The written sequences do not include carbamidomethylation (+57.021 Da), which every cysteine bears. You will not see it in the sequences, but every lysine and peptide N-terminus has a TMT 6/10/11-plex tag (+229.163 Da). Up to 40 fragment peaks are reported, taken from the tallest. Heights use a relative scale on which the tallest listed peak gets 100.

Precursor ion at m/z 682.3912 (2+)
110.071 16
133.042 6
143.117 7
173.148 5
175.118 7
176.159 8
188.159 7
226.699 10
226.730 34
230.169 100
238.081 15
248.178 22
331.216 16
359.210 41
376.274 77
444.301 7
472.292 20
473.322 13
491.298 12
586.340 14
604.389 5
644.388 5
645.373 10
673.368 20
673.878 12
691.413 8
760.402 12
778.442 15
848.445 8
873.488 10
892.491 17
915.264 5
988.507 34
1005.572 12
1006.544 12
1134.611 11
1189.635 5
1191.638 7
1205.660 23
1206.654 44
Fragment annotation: [(230.169, "tag ion"), (331.216, "a1"), (359.210, "b1"), (376.274, "y1"), (444.301, "a2"), (472.292, "b2"), (491.298, "y2"), (586.340, "b3"), (604.389, "y3"), (645.373, "a4"), (673.368, "b4"), (673.878, "precursor-NH3++"), (691.413, "y4"), (760.402, "b5"), (778.442, "y5"), (873.488, "b6"), (892.491, "y6"), (988.507, "b7"), (1005.572, "y7")]
Peptide call: ELNSSLDK
Probability: 99%
Formula: C53[13C]8H104N12[15N]2O20 | Precursor error: -6.0 ppm | Share of listed intensity explained: 62% | Bonds covered: 7 of 7 | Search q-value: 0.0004 | Precursor neutral mass: 1362.768 Da

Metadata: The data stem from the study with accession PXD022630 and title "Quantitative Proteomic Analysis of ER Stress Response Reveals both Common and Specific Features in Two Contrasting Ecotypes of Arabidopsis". Species of origin: Arabidopsis thaliana. Protease: trypsin. Fragmentation by HCD; spectra measured on Q Exactive.